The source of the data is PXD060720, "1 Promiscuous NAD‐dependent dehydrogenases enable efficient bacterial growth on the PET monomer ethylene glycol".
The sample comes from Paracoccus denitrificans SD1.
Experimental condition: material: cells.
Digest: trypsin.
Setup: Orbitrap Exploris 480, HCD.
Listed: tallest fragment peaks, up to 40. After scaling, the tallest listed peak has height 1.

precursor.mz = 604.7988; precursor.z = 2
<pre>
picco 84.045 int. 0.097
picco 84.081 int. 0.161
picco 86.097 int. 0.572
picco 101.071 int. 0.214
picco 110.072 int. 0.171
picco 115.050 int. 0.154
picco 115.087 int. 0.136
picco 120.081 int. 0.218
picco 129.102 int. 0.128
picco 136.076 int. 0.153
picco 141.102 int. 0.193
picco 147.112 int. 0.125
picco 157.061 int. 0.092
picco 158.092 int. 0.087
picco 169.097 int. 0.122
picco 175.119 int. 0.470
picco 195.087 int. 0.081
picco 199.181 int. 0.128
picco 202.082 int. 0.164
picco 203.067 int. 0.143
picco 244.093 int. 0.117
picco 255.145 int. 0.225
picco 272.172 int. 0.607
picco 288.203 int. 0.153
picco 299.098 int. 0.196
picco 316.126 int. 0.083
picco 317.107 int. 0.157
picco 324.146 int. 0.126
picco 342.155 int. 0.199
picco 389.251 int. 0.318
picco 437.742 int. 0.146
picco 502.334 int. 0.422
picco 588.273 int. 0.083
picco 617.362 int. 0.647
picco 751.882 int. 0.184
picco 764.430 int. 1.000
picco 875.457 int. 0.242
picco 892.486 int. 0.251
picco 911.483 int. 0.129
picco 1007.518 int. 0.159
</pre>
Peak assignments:
| m/z | ion |
|---|---|
| 84.045 | imm(Q-NH3) |
| 86.097 | imm(L/I) |
| 101.071 | imm(Q) |
| 115.050 | b2 |
| 120.081 | imm(F) |
| 158.092 | y1-NH3 |
| 175.119 | y1 |
| 202.082 | b3 |
| 203.067 | internal SD |
| 244.093 | internal DQ |
| 288.203 | y2 |
| 299.098 | b4-H2O |
| 317.107 | b4 |
| 389.251 | y3 |
| 437.742 | y7-H2O 2+ |
| 502.334 | y4 |
| 617.362 | y5 |
| 764.430 | y6 |
| 875.457 | y7-NH3 |
| 892.486 | y7 |
| 1007.518 | y8 |
Peptide call: GGSDQFDLTIR (0.99)
Elemental formula: C51H81N15O19
Calculated mass: 1207.5833 Da
Precursor mass error: -0.2 ppm
Explained intensity: 65%
Cleavages seen: 9 of 10
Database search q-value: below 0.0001
Precursor neutral mass: 1207.583 Da